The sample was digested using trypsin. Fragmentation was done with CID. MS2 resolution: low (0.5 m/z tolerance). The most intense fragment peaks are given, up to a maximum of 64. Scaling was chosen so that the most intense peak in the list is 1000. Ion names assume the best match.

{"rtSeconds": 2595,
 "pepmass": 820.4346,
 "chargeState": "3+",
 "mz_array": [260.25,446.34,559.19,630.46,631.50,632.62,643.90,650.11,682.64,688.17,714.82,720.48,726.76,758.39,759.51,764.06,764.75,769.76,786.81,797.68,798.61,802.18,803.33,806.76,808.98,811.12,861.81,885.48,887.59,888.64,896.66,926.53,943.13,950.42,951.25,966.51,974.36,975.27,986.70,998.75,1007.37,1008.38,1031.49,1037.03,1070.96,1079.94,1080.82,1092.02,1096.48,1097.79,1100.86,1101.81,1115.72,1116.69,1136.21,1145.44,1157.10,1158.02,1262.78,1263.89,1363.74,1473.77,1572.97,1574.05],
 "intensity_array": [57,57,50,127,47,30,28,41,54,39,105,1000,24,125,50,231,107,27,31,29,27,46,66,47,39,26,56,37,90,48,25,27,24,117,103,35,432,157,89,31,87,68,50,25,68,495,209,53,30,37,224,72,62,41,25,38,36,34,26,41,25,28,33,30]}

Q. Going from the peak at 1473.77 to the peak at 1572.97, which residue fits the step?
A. The difference is 99.20, which corresponds to valine (V), residue mass 99.07.

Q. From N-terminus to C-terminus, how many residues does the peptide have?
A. Residue count: 23.

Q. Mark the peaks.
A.
y2 260.25
y4 446.34
y6 630.46
y6 iso1 631.50
y12^2 682.64
b7-18 or y20^3 720.48
y7 or y21-17^3 758.39
y21^3 764.06
y15^2 811.12
y8 887.59
y8 iso1 888.64
b9 896.66
y18^2 974.36
y9 986.70
b19^2 1007.37
y20^2 1079.94
y10-18 1097.79
b21^2 1100.86
y10 1115.72
y10 iso1 1116.69
y21-18^2 1136.21
b22^2 1157.10
y11 1262.78
y12 1363.74
b14 1473.77
b15 1572.97
b15 iso1 1574.05

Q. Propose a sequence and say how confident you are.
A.
* GLMPNPKTGTVTFEVEKAIGEIK 0.99

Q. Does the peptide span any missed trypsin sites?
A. 2, C-terminal to K7 and K17.

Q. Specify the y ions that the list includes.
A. y2, y4, y6, y8, y9, y10, y11, y12, y15, y18, y20 and y21.

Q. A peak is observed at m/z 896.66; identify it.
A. The signal at m/z 896.66 corresponds to b9, namely the first 9 residues (GLMPNPKTG), charge 1+.

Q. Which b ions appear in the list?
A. b9, b14, b15, b19, b21 and b22.